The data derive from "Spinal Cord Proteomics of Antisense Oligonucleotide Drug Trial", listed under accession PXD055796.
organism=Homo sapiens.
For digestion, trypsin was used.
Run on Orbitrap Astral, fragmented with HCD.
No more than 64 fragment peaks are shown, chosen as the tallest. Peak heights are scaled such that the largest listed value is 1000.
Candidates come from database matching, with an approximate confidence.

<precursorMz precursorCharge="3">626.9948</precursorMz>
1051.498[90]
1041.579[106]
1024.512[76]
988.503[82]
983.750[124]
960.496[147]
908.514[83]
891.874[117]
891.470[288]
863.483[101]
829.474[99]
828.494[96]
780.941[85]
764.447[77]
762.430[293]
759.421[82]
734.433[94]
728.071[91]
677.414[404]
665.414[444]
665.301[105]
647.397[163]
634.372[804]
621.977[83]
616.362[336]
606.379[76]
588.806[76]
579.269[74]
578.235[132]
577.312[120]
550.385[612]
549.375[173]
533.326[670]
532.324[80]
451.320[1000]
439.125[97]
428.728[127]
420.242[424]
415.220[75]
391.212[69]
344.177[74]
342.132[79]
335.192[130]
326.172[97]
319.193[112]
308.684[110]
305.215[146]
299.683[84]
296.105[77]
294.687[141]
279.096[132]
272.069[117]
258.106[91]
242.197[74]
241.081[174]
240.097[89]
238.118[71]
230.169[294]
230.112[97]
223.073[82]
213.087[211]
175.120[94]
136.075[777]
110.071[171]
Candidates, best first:
* [TMTpro]-DLTQEC[Carbamidomethyl]YDVK[TMTpro] [0.99]
Elemental formula: C69[13C]14H133N15[15N]4O27S
Monoisotopic mass: 1877.9690 Da
Precursor error: -3.4 ppm
Intensity explained: 59%
Backbone bonds with an ion: 9 of 9
Protein match: Scavenger receptor class A member 3 (SCARA3, Q6AZY7)
Protein positions: 208-217
Neutral mass: 1877.963 Da
Matched peaks:
1051.498[90] (b6+)
1041.579[106] (unassigned)
1024.512[76] (unassigned)
988.503[82] (y5+)
983.750[124] (unassigned)
960.496[147] (unassigned)
908.514[83] (unassigned)
891.874[117] (unassigned)
891.470[288] (b5+)
863.483[101] (a5+)
829.474[99] (unassigned)
828.494[96] (y4+)
780.941[85] (unassigned)
764.447[77] (unassigned)
762.430[293] (b4+)
759.421[82] (unassigned)
734.433[94] (a4+)
728.071[91] (unassigned)
677.414[404] (unassigned)
665.414[444] (y3+)
665.301[105] (unassigned)
647.397[163] (y3-H2O+)
634.372[804] (b3+)
621.977[83] (unassigned)
616.362[336] (b3-H2O+)
606.379[76] (a3+)
588.806[76] (unassigned)
579.269[74] (unassigned)
578.235[132] (unassigned)
577.312[120] (unassigned)
550.385[612] (y2+)
549.375[173] (unassigned)
533.326[670] (b2+)
532.324[80] (unassigned)
451.320[1000] (y1+)
439.125[97] (internal C[Carbamidomethyl]YD)
428.728[127] (unassigned)
420.242[424] (b1+)
415.220[75] (unassigned)
391.212[69] (unassigned)
344.177[74] (unassigned)
342.132[79] (unassigned)
335.192[130] (unassigned)
326.172[97] (unassigned)
319.193[112] (unassigned)
308.684[110] (unassigned)
305.215[146] (whole tag)
299.683[84] (unassigned)
296.105[77] (unassigned)
294.687[141] (unassigned)
279.096[132] (internal YD)
272.069[117] (unassigned)
258.106[91] (internal QE)
242.197[74] (unassigned)
241.081[174] (unassigned)
240.097[89] (internal QE-H2O)
238.118[71] (unassigned)
230.169[294] (unassigned)
230.112[97] (internal TQ)
223.073[82] (unassigned)
213.087[211] (unassigned)
175.120[94] (unassigned)
136.075[777] (immonium Y)
110.071[171] (unassigned)